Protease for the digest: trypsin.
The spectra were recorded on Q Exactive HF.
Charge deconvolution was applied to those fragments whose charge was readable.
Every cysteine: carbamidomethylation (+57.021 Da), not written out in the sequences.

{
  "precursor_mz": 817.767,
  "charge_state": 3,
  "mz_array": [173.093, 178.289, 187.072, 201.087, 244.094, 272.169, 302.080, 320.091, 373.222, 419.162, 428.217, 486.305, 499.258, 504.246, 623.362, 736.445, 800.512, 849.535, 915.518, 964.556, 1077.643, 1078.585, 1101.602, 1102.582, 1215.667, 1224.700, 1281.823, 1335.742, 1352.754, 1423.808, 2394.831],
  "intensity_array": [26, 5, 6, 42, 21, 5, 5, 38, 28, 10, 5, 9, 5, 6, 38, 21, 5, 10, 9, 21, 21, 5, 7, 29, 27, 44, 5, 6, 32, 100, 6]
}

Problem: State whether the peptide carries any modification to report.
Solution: None to report.

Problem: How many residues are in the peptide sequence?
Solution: Length: 23 residues.

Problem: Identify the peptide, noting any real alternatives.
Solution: AEIGETAGDAIAQFLDILHLTPR (confidence 0.99)

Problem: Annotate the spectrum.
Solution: 1423.808 (y(12)), 1224.700 (y(10)), 201.087 (b(2)), 623.362 (y(5)), 1352.754 (y(11)), 373.222 (y(3)), 173.093 (a(2)), 736.445 (y(6)), 1077.643 (y(9)), 964.556 (y(8)), 244.094 (int(AGD)), 849.535 (y(7)), 486.305 (y(4)), 187.072 (int(GE)), 1335.742 (y(11)-17), 504.246 (int(QFLD)), 272.169 (y(2))

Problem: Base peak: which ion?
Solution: The ion at m/z 1423.808 is y(12), corresponding to the last 12 residues (AQFLDILHLTPR), charge 1+.

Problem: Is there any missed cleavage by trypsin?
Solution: Missed sites: 0.

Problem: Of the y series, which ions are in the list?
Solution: y2, y3, y4, y5, y6, y7, y8, y9, y10, y11 and y12.